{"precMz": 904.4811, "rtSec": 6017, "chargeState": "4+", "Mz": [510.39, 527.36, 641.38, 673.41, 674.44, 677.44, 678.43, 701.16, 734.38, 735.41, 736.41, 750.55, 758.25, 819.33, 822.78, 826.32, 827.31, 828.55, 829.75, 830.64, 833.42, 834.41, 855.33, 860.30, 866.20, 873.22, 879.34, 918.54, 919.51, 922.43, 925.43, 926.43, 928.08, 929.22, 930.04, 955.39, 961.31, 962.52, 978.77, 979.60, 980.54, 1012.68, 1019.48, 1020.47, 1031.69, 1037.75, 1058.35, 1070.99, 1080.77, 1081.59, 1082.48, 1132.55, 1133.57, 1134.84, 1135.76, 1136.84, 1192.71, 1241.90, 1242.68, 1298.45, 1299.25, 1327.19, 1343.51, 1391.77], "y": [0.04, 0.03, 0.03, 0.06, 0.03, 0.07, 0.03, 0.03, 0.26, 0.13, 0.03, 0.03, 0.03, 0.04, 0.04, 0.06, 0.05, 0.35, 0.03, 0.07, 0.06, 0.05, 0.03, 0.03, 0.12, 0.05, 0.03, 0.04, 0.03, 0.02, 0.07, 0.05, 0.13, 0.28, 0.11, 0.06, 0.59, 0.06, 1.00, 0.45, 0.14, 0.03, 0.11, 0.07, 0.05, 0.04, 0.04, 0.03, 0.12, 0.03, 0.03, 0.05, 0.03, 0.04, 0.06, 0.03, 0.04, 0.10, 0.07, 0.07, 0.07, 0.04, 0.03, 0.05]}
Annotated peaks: none made
ID: unknown

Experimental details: Origin (species): Mus musculus. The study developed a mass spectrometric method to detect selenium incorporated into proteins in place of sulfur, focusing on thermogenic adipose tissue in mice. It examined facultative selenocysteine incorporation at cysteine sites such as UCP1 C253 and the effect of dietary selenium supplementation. Digestion of the proteins employed trypsin. The instrument was LTQ Orbitrap Velos, and the fragmentation method was CID. Expect fragment mass errors of up to 0.5 m/z.